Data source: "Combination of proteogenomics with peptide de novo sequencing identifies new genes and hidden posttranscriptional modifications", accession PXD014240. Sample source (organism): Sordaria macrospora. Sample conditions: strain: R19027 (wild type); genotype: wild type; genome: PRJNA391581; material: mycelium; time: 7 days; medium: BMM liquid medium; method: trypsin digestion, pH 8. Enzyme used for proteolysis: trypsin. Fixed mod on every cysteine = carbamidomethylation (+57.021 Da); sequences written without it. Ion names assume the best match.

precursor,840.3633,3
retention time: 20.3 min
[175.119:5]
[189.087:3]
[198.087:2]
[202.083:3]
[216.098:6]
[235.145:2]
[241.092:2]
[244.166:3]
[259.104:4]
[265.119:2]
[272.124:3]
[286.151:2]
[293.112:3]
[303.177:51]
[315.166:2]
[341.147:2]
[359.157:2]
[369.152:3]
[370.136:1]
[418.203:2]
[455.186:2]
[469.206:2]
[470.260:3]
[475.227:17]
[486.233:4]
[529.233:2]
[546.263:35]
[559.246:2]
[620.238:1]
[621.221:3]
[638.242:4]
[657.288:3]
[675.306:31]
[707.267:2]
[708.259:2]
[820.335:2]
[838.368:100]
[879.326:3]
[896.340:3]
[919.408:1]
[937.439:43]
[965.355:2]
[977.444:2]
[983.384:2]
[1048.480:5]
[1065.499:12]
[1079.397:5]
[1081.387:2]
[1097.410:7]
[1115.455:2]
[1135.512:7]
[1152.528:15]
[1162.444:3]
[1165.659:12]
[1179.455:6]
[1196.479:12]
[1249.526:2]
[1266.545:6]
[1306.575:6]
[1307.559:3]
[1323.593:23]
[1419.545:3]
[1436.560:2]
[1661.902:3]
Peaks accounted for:
175.119 y(1)
303.177 y(2)
418.203 y(3)
475.227 y(4)
546.263 y(5)
675.306 y(6)
838.368 y(7)
937.439 y(8)
1065.499 y(9)
1152.528 y(10)
1323.593 y(12)
189.087 b(2)
638.242 b(6)
896.340 b(9)
983.384 b(10)
1097.410 b(11)
1196.479 b(12)
286.151 y(2)-NH3
529.233 y(5)-NH3
265.119 y(5)-NH3^2
657.288 y(6)-H2O
1048.480 y(9)-NH3
1135.512 y(10)-NH3
1249.526 y(11)-NH3
1306.575 y(12)-NH3
272.124 b(3)-H2O
359.157 b(4)-H2O
620.238 b(6)-H2O
621.221 b(6)-NH3
707.267 b(7)-H2O
708.259 b(7)-NH3
879.326 b(9)-NH3
965.355 b(10)-H2O
1079.397 b(11)-H2O
1179.455 b(12)-NH3
1436.560 b(15)-H2O
198.087 int. SQ-H2O
202.083 int. SN
216.098 int. SQ
241.092 int. SGN-H2O
259.104 int. SGN
293.112 int. YE
315.166 int. SQV
Suggested sequence: TSTSNM[Oxidation]SGNSNVGNSQVYEAGDQR (confidence 0.99)
Modifications: oxidation on M6; Calculated mass: 2518.0626 Da; Share of listed intensity explained: 88%; Species: Sordaria macrospora; Stretches of unproven order: T1-S2, T3-M6, S7-N9, G13-N14